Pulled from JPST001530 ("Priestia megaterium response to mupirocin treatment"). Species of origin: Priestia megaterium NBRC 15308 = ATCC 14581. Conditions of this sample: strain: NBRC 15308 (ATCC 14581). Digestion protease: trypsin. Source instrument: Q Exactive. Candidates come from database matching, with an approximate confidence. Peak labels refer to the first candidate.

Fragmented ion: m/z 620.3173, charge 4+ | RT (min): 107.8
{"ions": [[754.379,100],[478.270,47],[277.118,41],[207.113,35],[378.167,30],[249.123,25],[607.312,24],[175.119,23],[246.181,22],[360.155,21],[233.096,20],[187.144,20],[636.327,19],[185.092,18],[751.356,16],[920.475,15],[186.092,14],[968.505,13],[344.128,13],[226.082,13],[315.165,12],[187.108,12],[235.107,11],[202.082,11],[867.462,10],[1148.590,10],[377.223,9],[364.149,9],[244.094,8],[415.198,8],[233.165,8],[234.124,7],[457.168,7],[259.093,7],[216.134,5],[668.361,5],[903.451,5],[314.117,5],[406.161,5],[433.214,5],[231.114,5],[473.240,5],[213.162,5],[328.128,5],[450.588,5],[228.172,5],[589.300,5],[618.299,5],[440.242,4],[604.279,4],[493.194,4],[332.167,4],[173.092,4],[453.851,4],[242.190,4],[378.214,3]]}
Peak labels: 246.181 (y2 +VK), 377.223 (y3 +M), 478.270 (y4 +T), 607.312 (y5 +E), 754.379 (y6 +F), 867.462 (y7 +I), 968.505 (y8 +T), 187.108 (b2 +VS), 920.475 (b8), 1148.590 (b10 +VE), 228.172 (y2-H2O), 589.300 (y5-H2O), 903.451 (b8-NH3), 332.167 (int TMV), 360.155 (int FET-H2O), 364.149 (int SFE), 378.167 (int FET), 406.161 (int FEE), 493.194 (int SFEE)
Peptide call: VSFEESKLVENFTTIFETMVK (confidence 99%)
Elemental formula: C113H176N24O36S
Error: +0.0 ppm
Backbone bonds with an ion: 10 of 20
Source protein: Large ribosomal subunit protein uL1 (rplA, A0A0B6AP25)
Position in protein: 178-198
Measured neutral mass: 2477.240 Da
Order not fixed by the main ion series: V1-S2, F3-L8, V9-E10, N11-T13, V20-K21